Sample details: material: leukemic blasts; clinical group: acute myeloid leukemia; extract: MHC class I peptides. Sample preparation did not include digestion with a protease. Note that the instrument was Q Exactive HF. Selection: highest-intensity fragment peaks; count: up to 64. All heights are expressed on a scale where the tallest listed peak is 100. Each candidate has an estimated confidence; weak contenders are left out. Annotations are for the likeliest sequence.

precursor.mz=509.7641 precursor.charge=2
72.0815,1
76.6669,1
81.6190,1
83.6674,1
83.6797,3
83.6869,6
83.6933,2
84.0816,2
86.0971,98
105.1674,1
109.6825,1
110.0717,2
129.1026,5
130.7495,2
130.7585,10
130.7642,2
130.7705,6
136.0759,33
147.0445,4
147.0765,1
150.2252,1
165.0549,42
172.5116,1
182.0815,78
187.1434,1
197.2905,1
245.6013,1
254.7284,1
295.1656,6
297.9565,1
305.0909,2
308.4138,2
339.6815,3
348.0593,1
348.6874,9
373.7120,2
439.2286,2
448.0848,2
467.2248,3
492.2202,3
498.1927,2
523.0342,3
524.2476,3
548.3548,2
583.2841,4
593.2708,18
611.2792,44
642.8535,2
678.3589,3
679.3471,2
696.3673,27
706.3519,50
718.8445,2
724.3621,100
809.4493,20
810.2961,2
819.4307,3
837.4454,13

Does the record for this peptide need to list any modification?
No, nothing to report.

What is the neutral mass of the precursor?
Taking the proton mass 1.00728 off the m/z and then multiplying by 2 gives 1017.514 Da.

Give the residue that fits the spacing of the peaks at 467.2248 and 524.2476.
The distance between the peaks is 57.0228, which fits the residue mass of glycine (G), 57.0215.

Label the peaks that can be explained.
y(1) +Y (182.08); y(2) +I (295.17); b(4) (467.22); b(5) +G (524.25); b(6) +S (611.28); b(7) +L (724.36); b(8) +I (837.45); b(6)-H2O (593.27); b(7)-H2O (706.35); b(8)-H2O (819.43); a(2) (187.14); a(4) (439.23); a(6) (583.28); a(7) (696.37); a(8) (809.45); immonium L/I (86.10); immonium H (110.07); immonium Y (136.08)

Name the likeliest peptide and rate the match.
ITDHGSLIY
Conf.: near certain
Alternatives: none close

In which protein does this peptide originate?
E3 ubiquitin-protein ligase TRIM21 (TRIM21, P19474), residues 423 to 431.

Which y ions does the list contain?
y1 and y2.

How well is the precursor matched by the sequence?
With a calculated m/z of 509.7638, the error comes to +0.5 ppm.

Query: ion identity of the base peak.
That's b(7) at m/z 724.3621, in other words the first 7 residues (ITDHGSL), charge 1+.